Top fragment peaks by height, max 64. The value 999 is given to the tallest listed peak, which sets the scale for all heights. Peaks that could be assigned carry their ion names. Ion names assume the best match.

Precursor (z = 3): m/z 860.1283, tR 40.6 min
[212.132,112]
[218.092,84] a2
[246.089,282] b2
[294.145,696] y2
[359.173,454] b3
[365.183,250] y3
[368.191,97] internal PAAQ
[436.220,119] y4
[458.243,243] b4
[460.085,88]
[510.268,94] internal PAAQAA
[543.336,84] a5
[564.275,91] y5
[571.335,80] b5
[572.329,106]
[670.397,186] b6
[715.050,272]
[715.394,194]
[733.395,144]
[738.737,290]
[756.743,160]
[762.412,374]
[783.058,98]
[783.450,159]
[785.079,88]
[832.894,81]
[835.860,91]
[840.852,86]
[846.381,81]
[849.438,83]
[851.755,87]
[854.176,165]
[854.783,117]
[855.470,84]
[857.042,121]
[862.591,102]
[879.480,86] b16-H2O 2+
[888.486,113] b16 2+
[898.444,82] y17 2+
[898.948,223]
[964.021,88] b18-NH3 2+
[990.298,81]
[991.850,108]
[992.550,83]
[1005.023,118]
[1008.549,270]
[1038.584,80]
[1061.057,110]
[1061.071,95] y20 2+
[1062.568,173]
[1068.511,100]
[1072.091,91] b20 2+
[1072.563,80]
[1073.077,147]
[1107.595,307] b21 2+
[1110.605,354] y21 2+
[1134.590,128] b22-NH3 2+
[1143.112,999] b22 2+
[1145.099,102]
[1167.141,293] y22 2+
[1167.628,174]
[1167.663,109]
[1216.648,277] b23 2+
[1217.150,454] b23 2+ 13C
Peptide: NMIVIVLGHHLGKDFTPAAQAAFQ [almost certain]
Error: +4.1 ppm | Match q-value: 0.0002 | Measured neutral mass: 2577.363 Da

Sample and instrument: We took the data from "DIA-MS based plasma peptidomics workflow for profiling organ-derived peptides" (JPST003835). Organism: Mus musculus. Peptides analyzed as is, no protease digest. Measurements were performed with timsTOF HT as the instrument.